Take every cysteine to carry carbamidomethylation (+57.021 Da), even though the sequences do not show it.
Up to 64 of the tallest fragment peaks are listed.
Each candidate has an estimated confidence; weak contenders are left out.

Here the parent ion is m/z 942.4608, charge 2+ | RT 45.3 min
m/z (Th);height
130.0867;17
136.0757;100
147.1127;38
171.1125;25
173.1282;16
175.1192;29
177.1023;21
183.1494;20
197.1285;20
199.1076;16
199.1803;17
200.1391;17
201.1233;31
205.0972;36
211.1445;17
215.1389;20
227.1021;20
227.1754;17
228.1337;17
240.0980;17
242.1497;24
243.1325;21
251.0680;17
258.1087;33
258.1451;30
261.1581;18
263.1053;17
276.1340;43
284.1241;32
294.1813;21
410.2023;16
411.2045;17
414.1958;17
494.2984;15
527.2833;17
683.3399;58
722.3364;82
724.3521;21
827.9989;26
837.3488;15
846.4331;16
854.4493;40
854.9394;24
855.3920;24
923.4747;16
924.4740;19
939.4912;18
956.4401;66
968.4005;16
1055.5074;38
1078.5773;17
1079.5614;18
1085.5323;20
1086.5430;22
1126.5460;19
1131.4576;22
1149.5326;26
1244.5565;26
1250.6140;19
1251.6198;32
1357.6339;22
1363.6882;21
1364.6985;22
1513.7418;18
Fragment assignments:
* 147.11 = y1 +K
* 722.34 = y6
* 968.40 = y8 +MD
* 1131.46 = y9 +Y
* 1244.56 = y10 +L
* 1357.63 = y11 +I
* 1513.74 = y13 +GV
* 258.11 = b3 +EGA
* 527.28 = b6 +IGV
* 130.09 = y1-17
* 200.14 = y2-18
* 201.12 = y2-17
* 240.10 = b3-18
* 410.20 = b5-18
* 242.15 = int GAI
* 136.08 = Imm-Y
Likeliest peptide: EGAIGVILYMDPEDYAK
Confidence: secure, 99%
Cleavages seen: 8 of 16
Protein match: Glutamate carboxypeptidase II (PMEA_00034805, A0AAU9WAC8)

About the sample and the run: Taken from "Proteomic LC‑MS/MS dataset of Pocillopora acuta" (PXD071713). This sample is of Pocillopora acuta origin. Proteins were digested with trypsin. Spectra were acquired by HCD fragmentation; the instrument was Q Exactive HF.